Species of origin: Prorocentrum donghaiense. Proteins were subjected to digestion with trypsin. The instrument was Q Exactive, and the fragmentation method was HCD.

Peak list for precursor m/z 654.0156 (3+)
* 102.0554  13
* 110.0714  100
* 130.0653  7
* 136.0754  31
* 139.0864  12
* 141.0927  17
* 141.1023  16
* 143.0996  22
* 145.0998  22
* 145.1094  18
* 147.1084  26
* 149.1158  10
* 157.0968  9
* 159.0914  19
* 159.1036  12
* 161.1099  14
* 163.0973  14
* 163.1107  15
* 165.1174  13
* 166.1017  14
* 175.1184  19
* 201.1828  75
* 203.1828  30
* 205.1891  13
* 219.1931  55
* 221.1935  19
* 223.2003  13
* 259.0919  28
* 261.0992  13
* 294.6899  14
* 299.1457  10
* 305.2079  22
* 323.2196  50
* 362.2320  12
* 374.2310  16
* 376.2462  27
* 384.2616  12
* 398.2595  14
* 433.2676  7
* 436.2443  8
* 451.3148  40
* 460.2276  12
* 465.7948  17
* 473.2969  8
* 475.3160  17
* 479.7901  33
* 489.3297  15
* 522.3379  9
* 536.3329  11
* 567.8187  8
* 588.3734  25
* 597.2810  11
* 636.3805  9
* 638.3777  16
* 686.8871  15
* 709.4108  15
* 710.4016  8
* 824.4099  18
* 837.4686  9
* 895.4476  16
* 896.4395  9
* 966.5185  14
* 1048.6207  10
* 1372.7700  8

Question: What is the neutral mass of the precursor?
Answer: Computed: 1959.025 Da. Method: (m/z − 1.00728) × 3.

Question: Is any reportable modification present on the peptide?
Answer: Reportable modification: yes; an iTRAQ 8-plex tag on the N-terminus.

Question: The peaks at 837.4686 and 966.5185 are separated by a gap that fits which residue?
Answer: For a gap of 129.0499, the match is glutamate (E), with residue mass 129.0426.

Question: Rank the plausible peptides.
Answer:
1) (+304.21)-GLYAAGEVAGGIHGNNR: confident, 99%

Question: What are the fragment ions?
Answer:
- 102.0554: imm E
- 110.0714: imm H
- 136.0754: imm Y
- 175.1184: y1
- 299.1457: y5^2
- 362.2320: b1
- 460.2276: y4
- 475.3160: b2
- 597.2810: y5
- 638.3777: b3
- 709.4108: b4
- 824.4099: y8
- 837.4686: b6
- 895.4476: y9
- 966.5185: b7

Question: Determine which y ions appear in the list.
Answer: y1, y4, y5, y8 and y9.